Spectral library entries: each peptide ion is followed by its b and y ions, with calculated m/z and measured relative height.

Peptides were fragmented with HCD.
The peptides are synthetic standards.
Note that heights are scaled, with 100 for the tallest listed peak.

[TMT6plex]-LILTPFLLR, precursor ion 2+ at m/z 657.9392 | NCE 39
175.119	97	y1
288.203	8	y2
343.254	100	b1
401.287	5	y3
456.338	65	b2
569.422	47	b3
645.408	34	y5
670.470	82	b4
746.456	24	y6
859.540	47	y7
914.591	44	b6
972.624	54	y8
1027.675	17	b7

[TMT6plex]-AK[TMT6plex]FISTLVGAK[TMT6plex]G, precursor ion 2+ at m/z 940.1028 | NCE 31
301.207	20	b1
433.297	31	y2
504.334	14	y3
561.356	70	y4
658.465	26	b2
659.929	8	b8^2
660.424	26	y5
688.439	11	b9^2
773.508	14	y6
790.003	29	y11^2
805.534	16	b3
874.556	9	y7
902.587	100	b11^2
918.618	37	b4
961.588	36	y8
1005.650	8	b5
1074.672	13	y9
1106.697	10	b6
1219.781	17	b7
1221.740	17	y10
1318.850	23	b8
1375.871	12	b9
1446.908	14	b10

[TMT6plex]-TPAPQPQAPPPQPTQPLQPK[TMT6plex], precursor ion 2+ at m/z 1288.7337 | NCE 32
331.218	18	b1
376.276	4	y1
473.328	91	y2
499.308	29	b3
601.387	10	y3
681.901	3	y10^2
724.419	45	b5
730.427	9	y11^2
778.954	41	y12^2
811.524	52	y5
814.472	5	y13^2
821.472	2	b6
927.028	10	y15^2
939.582	4	y6
949.530	26	b7
1020.568	100	b8
1039.583	9	y17^2
1117.620	7	b9
1123.628	15	y19^2
1137.683	25	y8
1265.741	2	y9
1362.794	8	y10
1439.784	9	b12
1459.847	10	y11
1556.900	32	y12
1627.937	2	y13
1853.048	3	y15

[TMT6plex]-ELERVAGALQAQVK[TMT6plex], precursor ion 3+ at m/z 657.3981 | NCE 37
302.205	2	y3^2
359.213	18	b1
376.276	100	y1
379.224	20	b4^2
428.758	2	b5^2
464.277	5	b6^2
472.297	11	b2
475.344	67	y2
492.787	9	b7^2
528.306	24	b8^2
584.848	25	b9^2
601.339	18	b3
603.403	53	y3
648.877	80	b10^2
674.440	78	y4
684.396	33	b11^2
685.427	25	y11^2
748.425	64	b12^2
749.949	9	y12^2
757.441	4	b4
797.959	22	b13^2
802.498	31	y5
806.491	22	y13^2
915.582	11	y6
927.546	2	b6
984.568	5	b7
986.620	5	y7
1043.641	7	y8
1055.605	11	b8
1114.678	7	y9
1168.689	16	b9
1213.747	7	y10
1296.747	11	b10
1367.784	9	b11
1495.843	5	b12
1594.911	4	b13

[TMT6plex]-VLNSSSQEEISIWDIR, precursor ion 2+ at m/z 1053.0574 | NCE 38
175.119	26	y1
288.203	100	y2
329.239	33	b1
403.230	5	y3
442.323	15	b2
556.366	10	b3
589.309	14	y4
643.398	7	b4
730.430	8	b5
789.425	4	y6
817.462	3	b6
902.509	6	y7
945.520	6	b7
1031.552	4	y8
1074.563	6	b8
1203.605	6	b9
1316.690	3	b10

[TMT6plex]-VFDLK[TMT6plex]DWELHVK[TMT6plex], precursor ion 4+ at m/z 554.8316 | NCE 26
306.705	57	y3^2
363.247	43	y4^2
376.276	57	y1
475.344	57	y2
520.808	57	y6^2
542.664	43	y9^3
581.327	71	b10^3
588.855	71	b6^2
591.334	29	b3
612.403	29	y3
614.350	29	b11^3
681.895	14	b7^2
746.416	100	b8^2
802.958	86	b9^2

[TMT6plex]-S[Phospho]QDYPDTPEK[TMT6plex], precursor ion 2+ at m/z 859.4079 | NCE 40
376.276	79	y1
397.169	15	b1
505.318	9	y2
602.371	100	y3
640.254	25	b3
703.419	75	y4
803.317	6	b4
818.446	7	y5
915.498	43	y6
1015.397	2	b6
1078.562	15	y7
1193.589	4	y8
1321.647	1	y9

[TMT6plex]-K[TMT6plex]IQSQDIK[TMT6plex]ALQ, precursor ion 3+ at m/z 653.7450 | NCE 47
147.076	26	y1
260.160	5	y2
294.218	28	b1^2
350.760	17	b2^2
414.789	23	b3^2
458.305	13	b4^2
522.334	9	b5^2
579.848	100	b6^2
587.428	39	b1
636.390	9	b7^2
688.456	12	y4
700.512	9	b2
801.540	8	y5
828.571	9	b3
915.603	3	b4
916.567	4	y6
1131.657	3	y8
1158.688	20	b6
1271.772	4	b7

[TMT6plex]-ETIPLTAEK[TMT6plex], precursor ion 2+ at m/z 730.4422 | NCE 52
339.205	1	y4^2
359.213	100	b1
376.276	16	y1
460.260	59	b2
505.318	5	y2
573.345	10	b3
576.355	5	y3
670.397	1	b4
677.403	4	y4
790.487	1	y5
887.540	2	y6